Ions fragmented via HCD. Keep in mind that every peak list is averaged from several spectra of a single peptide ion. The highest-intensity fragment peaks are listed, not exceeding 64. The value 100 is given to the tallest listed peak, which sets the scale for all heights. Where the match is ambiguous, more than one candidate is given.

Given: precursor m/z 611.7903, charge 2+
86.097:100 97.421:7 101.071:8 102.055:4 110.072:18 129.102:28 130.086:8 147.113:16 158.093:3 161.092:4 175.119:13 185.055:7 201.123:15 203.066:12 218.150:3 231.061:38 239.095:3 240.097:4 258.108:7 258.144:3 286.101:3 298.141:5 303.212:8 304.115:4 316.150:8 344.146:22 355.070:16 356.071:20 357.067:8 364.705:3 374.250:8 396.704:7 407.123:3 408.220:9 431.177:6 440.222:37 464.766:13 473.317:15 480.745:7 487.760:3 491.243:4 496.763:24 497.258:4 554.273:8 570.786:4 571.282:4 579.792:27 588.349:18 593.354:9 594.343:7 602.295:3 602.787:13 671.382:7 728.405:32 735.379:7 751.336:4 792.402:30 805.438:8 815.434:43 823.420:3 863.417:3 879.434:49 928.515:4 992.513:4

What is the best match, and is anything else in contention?
DDLSGM[Oxidation]DVARK
Chance of being right: 99%

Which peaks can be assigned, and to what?
86.097	imm L/I
129.102	y1-H2O
130.086	y1-NH3
147.113	y1
201.123	int LS
203.066	a2
231.061	b2
258.144	int LSG
303.212	y2
316.150	a3
344.146	b3
364.705	y7-CH4SO^2
374.250	y3
396.704	y7^2
407.123	int SGM[Oxidation]D
408.220	y8-CH4SO^2
431.177	b4
440.222	y8^2
464.766	y9-CH4SO^2
473.317	y4
487.760	y9-H2O^2
496.763	y9^2
497.258	y9^2+i
554.273	y10^2
579.792	prec-CH4SO^2
588.349	y5
602.787	prec-H2O^2
671.382	y6-CH4SO
728.405	y7-CH4SO
735.379	y6
792.402	y7
815.434	y8-CH4SO
879.434	y8
928.515	y9-CH4SO
992.513	y9

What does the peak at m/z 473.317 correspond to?
Identity of m/z 473.317: y4 - the last 4 residues (VARK), charge 1+.

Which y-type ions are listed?
y1, y2, y3, y4, y5, y6, y7, y8, y9 and y10.